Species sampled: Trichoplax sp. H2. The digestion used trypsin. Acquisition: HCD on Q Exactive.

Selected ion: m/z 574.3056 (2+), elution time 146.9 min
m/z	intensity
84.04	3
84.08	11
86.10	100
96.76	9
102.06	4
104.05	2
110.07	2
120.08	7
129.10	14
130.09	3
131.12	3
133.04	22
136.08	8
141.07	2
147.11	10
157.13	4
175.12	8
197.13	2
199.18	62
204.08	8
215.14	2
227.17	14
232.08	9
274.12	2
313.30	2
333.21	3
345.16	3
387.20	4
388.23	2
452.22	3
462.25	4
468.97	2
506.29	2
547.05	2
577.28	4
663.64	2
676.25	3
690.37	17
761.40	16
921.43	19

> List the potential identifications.
LLC(cam)AIDESVK
Confidence: firm, 99%
Competing matches: n/a

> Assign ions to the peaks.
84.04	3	E-H2O immonium
84.08	11	K-NH3 immonium
86.10	100	L/I immonium
96.76	9	n/a
102.06	4	E immonium
104.05	2	n/a
110.07	2	n/a
120.08	7	n/a
129.10	14	y1-H2O
130.09	3	y1-NH3
131.12	3	n/a
133.04	22	C(cam) immonium
136.08	8	n/a
141.07	2	n/a
147.11	10	y1
157.13	4	n/a
175.12	8	n/a
197.13	2	n/a
199.18	62	a2
204.08	8	C(cam)A-CO internal
215.14	2	n/a
227.17	14	b2
232.08	9	C(cam)A internal
274.12	2	LC(cam) internal
313.30	2	n/a
333.21	3	y3
345.16	3	LC(cam)A internal
387.20	4	b3
388.23	2	n/a
452.22	3	y8-H2O++
462.25	4	y4
468.97	2	n/a
506.29	2	n/a
547.05	2	n/a
577.28	4	y5
663.64	2	n/a
676.25	3	n/a
690.37	17	y6
761.40	16	y7
921.43	19	y8

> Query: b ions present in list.
b2 and b3.

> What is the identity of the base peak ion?
m/z 86.10: L/I immonium, the immonium ion of leucine or isoleucine.